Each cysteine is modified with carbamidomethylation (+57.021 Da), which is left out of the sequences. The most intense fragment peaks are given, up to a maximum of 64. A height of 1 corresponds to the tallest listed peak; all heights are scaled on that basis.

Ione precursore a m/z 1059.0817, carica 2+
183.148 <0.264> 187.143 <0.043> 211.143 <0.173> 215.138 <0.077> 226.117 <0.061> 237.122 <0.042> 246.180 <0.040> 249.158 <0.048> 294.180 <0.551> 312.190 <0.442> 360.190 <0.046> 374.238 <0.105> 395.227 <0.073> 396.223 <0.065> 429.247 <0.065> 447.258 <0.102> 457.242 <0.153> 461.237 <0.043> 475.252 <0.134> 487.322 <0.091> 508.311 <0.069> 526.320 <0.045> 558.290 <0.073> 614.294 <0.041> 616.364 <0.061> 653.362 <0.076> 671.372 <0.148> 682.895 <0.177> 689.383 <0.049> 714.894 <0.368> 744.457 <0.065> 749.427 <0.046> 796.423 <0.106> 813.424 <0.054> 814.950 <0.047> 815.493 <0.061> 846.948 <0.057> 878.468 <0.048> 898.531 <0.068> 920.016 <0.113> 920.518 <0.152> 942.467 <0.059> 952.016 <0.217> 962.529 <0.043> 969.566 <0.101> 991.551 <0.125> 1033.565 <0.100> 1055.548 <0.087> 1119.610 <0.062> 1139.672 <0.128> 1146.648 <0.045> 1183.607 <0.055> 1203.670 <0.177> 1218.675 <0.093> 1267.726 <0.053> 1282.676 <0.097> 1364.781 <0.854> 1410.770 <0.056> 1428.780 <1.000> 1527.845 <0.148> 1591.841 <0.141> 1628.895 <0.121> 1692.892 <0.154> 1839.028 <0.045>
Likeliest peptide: LTPITYPQGLAM(+15.99)AKEIGAVK
Chance of being right: 99%
PTMs: oxidation on M12
Precursor error: -5.4 ppm
Cleavages seen: 15 of 19
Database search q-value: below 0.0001
Source protein: Ras-related C3 botulinum toxin substrate 1 (Rac1, P63001)
Precursor neutral mass: 2116.149 Da
Annotation: 183.15 [internal PI-CO], 187.14 [a2], 211.14 [internal PI], 215.14 [b2], 226.12 [internal PQ], 246.18 [y2], 294.18 [b3-H2O], 312.19 [b3], 374.24 [y4], 396.22 [internal PQGL], 475.25 [internal PITY], 487.32 [y5], 508.31 [b5-H2O], 526.32 [b5], 614.29 [internal PQGLAM(+15.99)], 616.36 [y6], 671.37 [b6-H2O], 682.90 [y14-CH4SO²⁺], 689.38 [b6], 714.89 [y14²⁺], 744.46 [y7], 796.42 [y15²⁺], 814.95 [y16-CH4SO²⁺], 815.49 [y8], 846.95 [y16²⁺], 898.53 [y9-CH4SO], 920.02 [y18-CH4SO²⁺], 920.52 [y18-CH4SO²⁺ isotope], 952.02 [y18²⁺], 962.53 [y9], 969.57 [y10-CH4SO], 1033.57 [y10], 1139.67 [y12-CH4SO], 1146.65 [y11], 1203.67 [y12], 1267.73 [y13-CH4SO], 1364.78 [y14-CH4SO], 1410.77 [y14-H2O], 1428.78 [y14], 1527.85 [y15-CH4SO], 1591.84 [y15], 1628.90 [y16-CH4SO], 1692.89 [y16], 1839.03 [y18-CH4SO]

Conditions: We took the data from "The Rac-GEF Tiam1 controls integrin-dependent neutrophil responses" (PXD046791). The sample comes from Mus musculus. Sample details: material: neutrophils; treatment: fMLP; bait GST-Rac1-G15A; extract: GST-Rac1-G15A pull-down, high-pH reversed-phase fractions. The protease here was trypsin. Fragmentation: HCD; instrument: Orbitrap Fusion Lumos.